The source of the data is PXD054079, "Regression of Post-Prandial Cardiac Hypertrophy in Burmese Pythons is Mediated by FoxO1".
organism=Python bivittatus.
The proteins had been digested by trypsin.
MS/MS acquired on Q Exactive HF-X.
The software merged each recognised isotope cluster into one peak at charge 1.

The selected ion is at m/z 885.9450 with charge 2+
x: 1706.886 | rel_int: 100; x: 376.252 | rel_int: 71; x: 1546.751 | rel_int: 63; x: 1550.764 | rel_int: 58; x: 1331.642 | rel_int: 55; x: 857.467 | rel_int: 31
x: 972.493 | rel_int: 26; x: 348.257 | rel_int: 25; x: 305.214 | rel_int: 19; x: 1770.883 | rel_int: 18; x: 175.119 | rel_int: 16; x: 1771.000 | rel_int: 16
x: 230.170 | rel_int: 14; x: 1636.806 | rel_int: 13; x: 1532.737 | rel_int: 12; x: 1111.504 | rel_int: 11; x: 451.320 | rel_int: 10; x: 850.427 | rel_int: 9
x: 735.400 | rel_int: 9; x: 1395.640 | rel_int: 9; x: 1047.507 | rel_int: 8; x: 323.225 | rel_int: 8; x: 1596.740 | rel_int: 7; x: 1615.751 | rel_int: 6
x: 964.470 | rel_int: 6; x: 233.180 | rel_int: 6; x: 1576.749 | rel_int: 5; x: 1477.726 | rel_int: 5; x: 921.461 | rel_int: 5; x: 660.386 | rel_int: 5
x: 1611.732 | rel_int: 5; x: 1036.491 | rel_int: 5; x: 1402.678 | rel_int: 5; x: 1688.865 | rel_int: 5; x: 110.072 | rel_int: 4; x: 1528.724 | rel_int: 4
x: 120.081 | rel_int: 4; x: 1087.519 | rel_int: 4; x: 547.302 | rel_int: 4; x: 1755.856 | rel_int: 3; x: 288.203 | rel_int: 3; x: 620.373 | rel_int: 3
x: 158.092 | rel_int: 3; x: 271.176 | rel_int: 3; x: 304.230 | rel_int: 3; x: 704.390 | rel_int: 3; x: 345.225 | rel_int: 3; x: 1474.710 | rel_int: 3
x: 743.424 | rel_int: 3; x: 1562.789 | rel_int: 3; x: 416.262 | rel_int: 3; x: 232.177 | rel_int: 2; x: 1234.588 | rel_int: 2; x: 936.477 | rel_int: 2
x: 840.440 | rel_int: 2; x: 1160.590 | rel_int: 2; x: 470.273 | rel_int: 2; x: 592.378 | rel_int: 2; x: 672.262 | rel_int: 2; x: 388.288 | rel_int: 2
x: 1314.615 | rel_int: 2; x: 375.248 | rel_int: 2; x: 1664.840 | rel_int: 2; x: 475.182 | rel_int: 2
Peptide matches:
1) (tmtpro)-APFDDNM(ox)LMQIR - almost certain, 99%
Mods: a TMTpro tag on the N-terminus and oxidation on M7
Chemical formula: C70[13C]7H124N18[15N]2O23S2
Precursor mass error: -0.6 ppm
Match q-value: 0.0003
Protein: glutathione transferase (LOC103064705, A0A9F2R391)
Precursor neutral mass: 1769.875 Da
Assignments:
mz,ion
120.081,immonium F
158.092,y1-NH3
175.119,y1
271.176,y2-NH3
288.203,y2
305.214,tag ion
348.257,a1
376.252,b1
416.262,y3
475.182,int PFDD
547.302,y4
592.378,a3
620.373,b3
660.386,y5
735.400,b4
743.424,y6-CH4SO
850.427,b5
857.467,y7-CH4SO
921.461,y7
936.477,a6
964.470,b6
972.493,y8-CH4SO
1036.491,y8
1047.507,b7-CH4SO
1087.519,y9-CH4SO
1111.504,b7
1160.590,b8-CH4SO
1234.588,y10-CH4SO
1331.642,y11-CH4SO
1395.640,y11
1770.883,parent